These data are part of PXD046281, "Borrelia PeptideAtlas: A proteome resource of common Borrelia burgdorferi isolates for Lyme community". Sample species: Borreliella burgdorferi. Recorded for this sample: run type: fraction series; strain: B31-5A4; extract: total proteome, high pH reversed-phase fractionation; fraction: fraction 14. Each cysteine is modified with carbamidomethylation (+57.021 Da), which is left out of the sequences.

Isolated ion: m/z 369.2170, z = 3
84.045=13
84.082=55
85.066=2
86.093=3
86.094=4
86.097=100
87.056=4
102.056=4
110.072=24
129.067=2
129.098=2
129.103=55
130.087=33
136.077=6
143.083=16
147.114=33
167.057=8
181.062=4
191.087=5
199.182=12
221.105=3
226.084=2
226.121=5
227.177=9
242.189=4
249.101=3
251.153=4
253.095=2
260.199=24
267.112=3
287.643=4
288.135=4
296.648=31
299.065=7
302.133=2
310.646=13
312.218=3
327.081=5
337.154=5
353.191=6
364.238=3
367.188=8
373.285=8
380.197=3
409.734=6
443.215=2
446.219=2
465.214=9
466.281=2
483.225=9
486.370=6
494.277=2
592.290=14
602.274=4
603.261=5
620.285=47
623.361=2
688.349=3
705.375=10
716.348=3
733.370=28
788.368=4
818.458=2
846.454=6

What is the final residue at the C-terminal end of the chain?
Residue: lysine (K).

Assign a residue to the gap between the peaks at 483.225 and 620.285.
The peaks are 137.060 apart, matching histidine (H) with residue mass 137.059.

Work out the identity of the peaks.
y1 +K: 147.114
y2 +L: 260.199
y3 +I: 373.285
y4 +L: 486.370
y5(2+) +H: 312.218
b2 +(-18.01)-EN: 226.084
b4 +KE: 483.225
b5 +H: 620.285
b5(2+): 310.646
b6 +L: 733.370
b6(2+): 367.188
b7 +I: 846.454
y1-H2O: 129.103
y1-NH3: 130.087
y2-H2O: 242.189
b3-NH3: 337.154
b4-H2O: 465.214
b5-H2O: 602.274
b5-NH3: 603.261
b5-NH3(2+): 302.133
b6-NH3: 716.348
a1: 84.045
a5: 592.290
a6: 705.375
a7: 818.458
int(LI-CO): 199.182
int(LI): 227.177
int(EH-H2O): 249.101
int(HL): 251.153
int(EH): 267.112
int(HLI): 364.238
int(EHL): 380.197
imm. K-NH3: 84.082
imm. L/I: 86.097
imm. N: 87.056
imm. E: 102.056
imm. H: 110.072

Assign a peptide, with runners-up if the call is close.
(-18.01)-ENKEHLILK
Conf.: almost certain
Could also be: none found

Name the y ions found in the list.
y1, y2, y3, y4 and y5.

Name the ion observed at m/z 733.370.
mz=733.370; ion=b6; description=the first 6 residues (ENKEHL), charge 1+

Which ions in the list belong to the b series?
b2, b4, b5, b6 and b7.